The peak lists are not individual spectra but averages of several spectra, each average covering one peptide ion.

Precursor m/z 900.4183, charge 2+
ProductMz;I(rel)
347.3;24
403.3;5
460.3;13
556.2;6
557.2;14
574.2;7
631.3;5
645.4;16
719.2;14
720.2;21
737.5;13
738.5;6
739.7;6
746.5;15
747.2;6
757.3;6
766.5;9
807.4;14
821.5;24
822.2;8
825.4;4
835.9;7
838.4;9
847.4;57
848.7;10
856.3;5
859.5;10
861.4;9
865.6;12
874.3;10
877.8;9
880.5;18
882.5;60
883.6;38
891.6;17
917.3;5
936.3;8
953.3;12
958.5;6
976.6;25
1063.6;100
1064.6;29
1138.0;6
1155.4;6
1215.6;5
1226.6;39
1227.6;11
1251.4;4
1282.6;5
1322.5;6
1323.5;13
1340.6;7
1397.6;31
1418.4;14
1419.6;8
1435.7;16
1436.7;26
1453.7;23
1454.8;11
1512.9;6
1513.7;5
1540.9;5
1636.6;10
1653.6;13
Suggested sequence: SAEDGNYSETTNAISLK
How sure: high
Modifications: none; Calculated monoisotopic mass: 1798.8221 Da; Bond coverage: 12 of 16; Protein: Eukaryotic translation initiation factor 2-alpha kinase 2 (hri2, Q9UTE5)
Annotation:
347.3: y3
403.3: b4
460.3: y4 or b5
556.2: b6-H2O
557.2: b6-NH3
574.2: b6
645.4: y6
719.2: b7-H2O
720.2: b7-NH3
737.5: b7
738.5: b7 isotope
746.5: y7
807.4: b8-NH3
821.5: y15 2+
847.4: y8
891.6: precursor-H2O 2+
936.3: b9-NH3
953.3: b9
958.5: y9-H2O
976.6: y9
1063.6: y10
1064.6: y10 isotope
1155.4: b11
1226.6: y11
1227.6: y11 isotope
1251.4: b12-H2O
1322.5: b13-H2O
1323.5: b13-NH3
1397.6: y13
1435.7: b14-H2O
1436.7: b14-NH3
1453.7: b14
1454.8: b14 isotope
1512.9: y14
1540.9: b15
1636.6: b16-NH3
1653.6: b16

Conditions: The specimen is from Schizosaccharomyces pombe. Fragmentation used: CID. Fragments were measured at unit resolution, so match them within 0.5 m/z.